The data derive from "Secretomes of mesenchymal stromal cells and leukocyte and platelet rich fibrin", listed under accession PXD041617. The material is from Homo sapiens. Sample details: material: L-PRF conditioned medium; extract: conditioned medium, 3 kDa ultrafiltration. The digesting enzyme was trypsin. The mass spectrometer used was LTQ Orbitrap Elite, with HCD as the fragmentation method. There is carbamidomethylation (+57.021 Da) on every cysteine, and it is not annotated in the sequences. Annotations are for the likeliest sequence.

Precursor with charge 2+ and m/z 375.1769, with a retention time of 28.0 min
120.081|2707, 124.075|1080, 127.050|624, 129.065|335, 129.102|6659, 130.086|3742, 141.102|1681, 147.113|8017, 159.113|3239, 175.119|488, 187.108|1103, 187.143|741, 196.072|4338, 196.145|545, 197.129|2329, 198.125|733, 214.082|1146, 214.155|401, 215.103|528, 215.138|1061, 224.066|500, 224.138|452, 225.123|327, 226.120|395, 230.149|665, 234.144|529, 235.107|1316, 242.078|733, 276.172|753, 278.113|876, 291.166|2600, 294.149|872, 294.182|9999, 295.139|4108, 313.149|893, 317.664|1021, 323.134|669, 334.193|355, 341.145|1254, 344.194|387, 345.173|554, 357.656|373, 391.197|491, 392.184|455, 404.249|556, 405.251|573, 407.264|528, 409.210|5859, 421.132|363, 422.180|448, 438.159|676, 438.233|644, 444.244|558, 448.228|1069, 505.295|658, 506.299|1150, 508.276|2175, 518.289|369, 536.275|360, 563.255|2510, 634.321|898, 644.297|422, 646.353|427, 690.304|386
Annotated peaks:
120.081 → imm(F)
129.065 → b2
129.102 → y1-H2O
130.086 → y1-NH3
147.113 → y1
276.172 → y2-H2O
294.182 → y2
313.149 → a4
323.134 → b4-H2O
341.145 → b4
391.197 → y3-H2O
392.184 → y3-NH3
409.210 → y3
438.159 → b5-H2O
Hits:
* GADPDFK	80%
* anything else	20%
Measured neutral mass: 748.339 Da